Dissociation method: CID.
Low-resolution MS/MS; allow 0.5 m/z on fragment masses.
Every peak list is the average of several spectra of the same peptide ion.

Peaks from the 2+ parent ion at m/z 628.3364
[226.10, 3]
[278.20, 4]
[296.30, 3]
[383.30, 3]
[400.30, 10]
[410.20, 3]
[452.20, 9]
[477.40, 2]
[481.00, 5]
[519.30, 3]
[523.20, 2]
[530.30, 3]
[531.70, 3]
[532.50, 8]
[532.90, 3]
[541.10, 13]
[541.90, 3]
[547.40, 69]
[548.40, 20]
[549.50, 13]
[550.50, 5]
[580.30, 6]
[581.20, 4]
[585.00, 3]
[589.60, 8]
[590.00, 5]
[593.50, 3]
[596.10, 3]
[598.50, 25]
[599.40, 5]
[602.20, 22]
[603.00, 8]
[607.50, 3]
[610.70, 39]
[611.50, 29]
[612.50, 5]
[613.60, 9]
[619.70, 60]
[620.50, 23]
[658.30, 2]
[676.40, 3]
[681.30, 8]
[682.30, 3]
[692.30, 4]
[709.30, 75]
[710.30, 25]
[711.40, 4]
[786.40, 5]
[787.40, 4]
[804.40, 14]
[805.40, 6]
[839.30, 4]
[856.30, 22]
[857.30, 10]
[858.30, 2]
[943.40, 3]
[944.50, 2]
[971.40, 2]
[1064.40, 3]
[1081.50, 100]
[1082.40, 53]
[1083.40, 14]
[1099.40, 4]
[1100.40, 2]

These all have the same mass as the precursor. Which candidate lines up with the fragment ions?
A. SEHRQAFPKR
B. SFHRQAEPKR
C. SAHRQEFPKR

C. Looking at matched b and y ions, we get 9 for A, 6 for B and 15 for C.

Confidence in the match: 99%
Peak labels: 278.20 [b3-H2O]; 383.30 [y3-NH3]; 400.30 [y3]; 452.20 [b4]; 530.30 [y4-NH3]; 547.40 [y4]; 548.40 [y4 M+1]; 580.30 [b5]; 619.70 [precursor-H2O^2]; 658.30 [y5-H2O]; 676.40 [y5]; 681.30 [a6]; 692.30 [b6-NH3]; 709.30 [b6]; 710.30 [b6 M+1]; 786.40 [y6-H2O]; 804.40 [y6]; 805.40 [y6 M+1]; 839.30 [b7-NH3]; 856.30 [b7]; 857.30 [b7 M+1]; 943.40 [y7-NH3]; 944.50 [y7-NH3 M+1]; 1064.40 [b9-NH3]; 1081.50 [b9]; 1082.40 [b9 M+1]